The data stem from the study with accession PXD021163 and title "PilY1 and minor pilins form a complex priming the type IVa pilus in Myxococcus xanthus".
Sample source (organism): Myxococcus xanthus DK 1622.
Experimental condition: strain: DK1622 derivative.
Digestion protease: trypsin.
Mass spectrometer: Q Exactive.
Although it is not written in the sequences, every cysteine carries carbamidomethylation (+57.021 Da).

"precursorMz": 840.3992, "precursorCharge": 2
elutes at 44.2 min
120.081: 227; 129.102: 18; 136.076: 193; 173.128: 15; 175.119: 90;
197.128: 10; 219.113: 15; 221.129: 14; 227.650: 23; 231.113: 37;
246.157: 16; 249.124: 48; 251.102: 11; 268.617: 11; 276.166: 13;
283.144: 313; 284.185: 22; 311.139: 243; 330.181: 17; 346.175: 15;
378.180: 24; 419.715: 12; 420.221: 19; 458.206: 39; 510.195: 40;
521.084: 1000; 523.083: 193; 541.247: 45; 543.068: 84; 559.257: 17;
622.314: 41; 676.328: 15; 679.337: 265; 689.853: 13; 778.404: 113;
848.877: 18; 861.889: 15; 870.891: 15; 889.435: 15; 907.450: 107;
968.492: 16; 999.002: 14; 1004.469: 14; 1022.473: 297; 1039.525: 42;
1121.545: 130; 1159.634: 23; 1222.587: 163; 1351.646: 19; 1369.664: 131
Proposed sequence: YFFTVDEVGTTGSTR
Estimated probability: 99%
Mods: none
Error: -0.0 ppm
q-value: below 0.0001
Organism: Myxococcus xanthus
Order taken from the database: Y1-F2, G12-S13
Fragment matches: 120.081 immonium F; 136.076 immonium Y; 175.119 y1; 221.129 int(FT-CO); 231.113 int(FT-H2O); 249.124 int(FT); 276.166 y2; 283.144 a2; 311.139 b2; 346.175 y3-NH3; 420.221 y4; 458.206 b3; 541.247 b4-H2O; 559.257 b4; 622.314 y6; 676.328 y13-H2O²⁺; 679.337 y7; 778.404 y8; 889.435 y9-H2O; 907.450 y9; 1004.469 y10-H2O; 1022.473 y10; 1121.545 y11; 1222.587 y12; 1351.646 y13-H2O; 1369.664 y13